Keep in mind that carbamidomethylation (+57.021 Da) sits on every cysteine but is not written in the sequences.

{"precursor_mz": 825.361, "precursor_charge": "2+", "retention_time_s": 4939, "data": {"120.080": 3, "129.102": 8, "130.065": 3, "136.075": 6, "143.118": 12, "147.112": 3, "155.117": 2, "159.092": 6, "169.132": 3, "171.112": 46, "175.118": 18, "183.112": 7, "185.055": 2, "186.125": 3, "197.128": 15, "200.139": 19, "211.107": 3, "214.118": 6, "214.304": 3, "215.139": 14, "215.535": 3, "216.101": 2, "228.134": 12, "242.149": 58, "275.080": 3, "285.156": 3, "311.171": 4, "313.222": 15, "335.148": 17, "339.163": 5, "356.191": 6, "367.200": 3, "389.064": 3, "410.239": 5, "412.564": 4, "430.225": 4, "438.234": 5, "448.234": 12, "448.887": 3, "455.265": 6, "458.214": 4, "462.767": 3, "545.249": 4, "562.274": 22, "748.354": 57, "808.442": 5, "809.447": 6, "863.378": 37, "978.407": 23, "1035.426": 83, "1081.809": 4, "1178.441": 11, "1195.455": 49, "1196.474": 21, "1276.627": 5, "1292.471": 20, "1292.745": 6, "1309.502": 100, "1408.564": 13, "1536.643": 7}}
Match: IGAVNCGDDWNLCR 99%
PTMs: only the fixed ones
Molecular formula: C67H104N22O23S2
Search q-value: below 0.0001
Fragment matches:
143.118: a2
159.092: immonium W
171.112: b2
175.118: y1
186.125: internal VN-CO
200.139: internal NL-CO
214.118: internal VN
228.134: internal NL
242.149: b3
275.080: internal NC
285.156: internal AVN
335.148: y2
430.225: y3-H2O
438.234: b5-NH3
448.234: y3
455.265: b5
545.249: y4-NH3
562.274: y4
748.354: y5
863.378: y6
978.407: y7
1035.426: y8
1178.441: y9-NH3
1195.455: y9
1292.471: y10-NH3
1309.502: y10
1408.564: y11

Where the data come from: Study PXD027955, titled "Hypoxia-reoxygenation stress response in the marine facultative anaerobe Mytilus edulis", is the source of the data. Sample from Mytilus edulis. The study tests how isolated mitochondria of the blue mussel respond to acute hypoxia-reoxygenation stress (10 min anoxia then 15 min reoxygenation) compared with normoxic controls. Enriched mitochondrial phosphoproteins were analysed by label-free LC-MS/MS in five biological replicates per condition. Conditions of this sample: material: digestive gland mitochondria; extract: phosphoprotein enrichment; treatment: hypoxia-reoxygenation (10 min anoxia, 15 min reoxygenation). Peptides were produced with trypsin as the protease. Instrument of acquisition: Q Exactive.